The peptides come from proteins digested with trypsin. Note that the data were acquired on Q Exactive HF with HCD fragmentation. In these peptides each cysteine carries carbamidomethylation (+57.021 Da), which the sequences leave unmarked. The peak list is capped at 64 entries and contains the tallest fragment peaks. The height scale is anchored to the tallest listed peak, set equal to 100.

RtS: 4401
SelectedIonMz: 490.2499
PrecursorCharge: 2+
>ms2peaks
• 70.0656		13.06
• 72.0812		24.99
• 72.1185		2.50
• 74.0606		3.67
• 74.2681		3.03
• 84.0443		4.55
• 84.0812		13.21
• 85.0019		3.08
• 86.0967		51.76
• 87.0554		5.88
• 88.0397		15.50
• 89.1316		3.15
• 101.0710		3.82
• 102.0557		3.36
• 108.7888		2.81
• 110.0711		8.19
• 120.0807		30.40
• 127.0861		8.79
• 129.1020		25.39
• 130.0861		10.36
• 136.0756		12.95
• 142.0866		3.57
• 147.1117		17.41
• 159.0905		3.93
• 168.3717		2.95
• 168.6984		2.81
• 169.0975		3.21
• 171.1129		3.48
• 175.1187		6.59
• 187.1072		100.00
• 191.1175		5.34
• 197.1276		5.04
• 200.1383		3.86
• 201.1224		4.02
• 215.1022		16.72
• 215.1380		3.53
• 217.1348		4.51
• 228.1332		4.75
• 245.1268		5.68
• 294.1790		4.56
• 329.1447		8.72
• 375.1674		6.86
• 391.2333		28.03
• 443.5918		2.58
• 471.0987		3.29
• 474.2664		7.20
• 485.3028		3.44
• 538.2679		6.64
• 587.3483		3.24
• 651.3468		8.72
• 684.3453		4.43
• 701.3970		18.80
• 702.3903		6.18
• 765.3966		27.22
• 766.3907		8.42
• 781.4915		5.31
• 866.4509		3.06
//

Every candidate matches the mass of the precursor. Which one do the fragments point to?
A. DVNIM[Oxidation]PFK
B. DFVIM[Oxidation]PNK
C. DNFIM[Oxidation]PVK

Option A: DVNIM[Oxidation]PFK. Series b and y, matched ions: 8 for A, 1 for B and 1 for C.

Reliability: secure, 99%
Fragment annotation:
mz,ion
147.1117,y1+
294.1790,y2+
391.2333,y3+
538.2679,y4+
651.3468,y5+
765.3966,y6+
215.1022,b2+
329.1447,b3+
129.1020,y1-H2O+
130.0861,y1-NH3+
474.2664,y4-CH4SO+
701.3970,y6-CH4SO+
88.0397,a1+
187.1072,a2+
200.1383,int(NI-CO)
217.1348,int(PF-CO)
228.1332,int(NI)
245.1268,int(PF)
375.1674,int(NIM[Oxidation])
70.0656,P immonium
72.0812,V immonium
84.0812,K-NH3 immonium
86.0967,L/I immonium
87.0554,N immonium
120.0807,F immonium